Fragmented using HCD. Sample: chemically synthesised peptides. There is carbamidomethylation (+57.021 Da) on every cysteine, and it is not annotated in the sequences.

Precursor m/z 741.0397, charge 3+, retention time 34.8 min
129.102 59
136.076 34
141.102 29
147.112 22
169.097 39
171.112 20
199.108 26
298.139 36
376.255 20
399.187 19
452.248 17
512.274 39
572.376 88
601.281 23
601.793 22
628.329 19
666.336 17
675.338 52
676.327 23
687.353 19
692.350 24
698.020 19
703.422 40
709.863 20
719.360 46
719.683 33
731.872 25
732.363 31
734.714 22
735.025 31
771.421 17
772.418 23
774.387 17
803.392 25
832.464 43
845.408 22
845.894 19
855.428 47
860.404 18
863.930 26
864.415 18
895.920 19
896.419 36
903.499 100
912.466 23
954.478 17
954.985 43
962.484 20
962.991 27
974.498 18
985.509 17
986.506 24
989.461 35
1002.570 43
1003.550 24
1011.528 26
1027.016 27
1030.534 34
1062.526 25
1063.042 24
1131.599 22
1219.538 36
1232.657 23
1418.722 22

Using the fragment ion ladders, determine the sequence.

The neutral mass of the precursor (m/z 741.0397, 3+) is 2220.097 Da.

Beginning at water plus a proton (19.018), read the y ions from the C-terminus:
y1 147.112: +128.094 = K
y3 376.255: +229.143 = a gap that fits K + T (order open)
y5 572.376: +196.121 = a gap that fits P + V (order open)
y6 703.422: +131.046 = M
y7 832.464: +129.042 = E
y8 903.499: +71.035 = A
y9 1002.570: +99.071 = V
y10 1131.599: +129.029 = E
y11 1232.657: +101.058 = T
y(n) 1418.722: +186.065 = a gap that fits W, or A + D, or E + G (order open)
Difference between MH+ and the last y ion: 802.38 = a stretch that the mass alone does not identify

b series, read from the N-terminus, beginning at a proton (1.007):
b2 169.097: +168.090 = a gap that fits A + P (order open)
b3 298.139: +129.042 = E
b4 399.187: +101.048 = T
b5 512.274: +113.087 = L/I
b6 675.338: +163.064 = Y
b7 803.392: +128.054 = Q
b8 860.404: +57.012 = G
b9 989.461: +129.057 = E
b11 1219.538: +230.077 = a gap that fits E + T (order open)

That gives [168.090 Da]ETLYQGETEVAEM[196.121 Da][229.143 Da]K; these steps do not settle the rest. Each L may be isoleucine.

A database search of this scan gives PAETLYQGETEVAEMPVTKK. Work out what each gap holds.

168.090 = PA (calculated 168.090)
196.121 = PV (calculated 196.121)
229.143 = TK (calculated 229.143)
Peptide mass: 2220.098 Da (calculated).

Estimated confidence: 99%
Peak identities: y1+ +K at 147.112, y3+ +TK at 376.255, y5+ +PV at 572.376, y6+ +M at 703.422, y7+ +E at 832.464, y8+ +A at 903.499, y8++ at 452.248, y9+ +V at 1002.570, y10+ +E at 1131.599, y11+ +T at 1232.657, y13+ +GE at 1418.722, y13++ at 709.863, y15++ +YQ at 855.428, y17++ +TL at 962.484, y18++ +E at 1027.016, y19++ +A at 1062.526, b2+ +PA at 169.097, b3+ +E at 298.139, b4+ +T at 399.187, b5+ +L at 512.274, b6+ +Y at 675.338, b7+ +Q at 803.392, b8+ +G at 860.404, b9+ +E at 989.461, b11+ +TE at 1219.538, y1-H2O+ at 129.102, a2+ at 141.102, precursor-H2O+++ at 735.025, int. VA at 171.112, Y immonium at 136.076, y17++ 13C at 962.991